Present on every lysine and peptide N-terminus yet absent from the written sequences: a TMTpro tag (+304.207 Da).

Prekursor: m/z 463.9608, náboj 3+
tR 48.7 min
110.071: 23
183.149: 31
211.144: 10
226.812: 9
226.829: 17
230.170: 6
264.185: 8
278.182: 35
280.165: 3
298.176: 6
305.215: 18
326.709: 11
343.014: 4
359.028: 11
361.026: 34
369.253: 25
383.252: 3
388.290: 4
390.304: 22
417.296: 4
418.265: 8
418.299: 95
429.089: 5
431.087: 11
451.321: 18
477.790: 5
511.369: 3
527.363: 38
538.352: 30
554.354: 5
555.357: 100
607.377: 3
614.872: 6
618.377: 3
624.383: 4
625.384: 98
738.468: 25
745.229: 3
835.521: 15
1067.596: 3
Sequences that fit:
* LHPLSSK, firm, 99%
Chemical formula: C51[13C]14H110N12[15N]4O16; Monoisotopic mass: 1388.8637 Da; Error: -2.2 ppm; Cleavages seen: 6 of 6; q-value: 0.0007; Stretches of unproven order: none
Explained peaks: 451.321: y1, 538.352: y2, 625.384: y3, 738.468: y4, 835.521: y5, 418.265: y5 2+, 418.299: b1, 555.357: b2, 278.182: b2 2+, 326.709: b3 2+, 383.252: b4 2+, 607.377: y3-H2O, 477.790: y6-H2O 2+, 390.304: a1, 527.363: a2, 183.149: int PL-CO, 211.144: int PL, 280.165: int PLS-H2O, 298.176: int PLS, 110.071: immonium H, 305.215: cleaved tag

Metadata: Proteolysis was carried out with trypsin. Analysis was carried out on Orbitrap Fusion Lumos.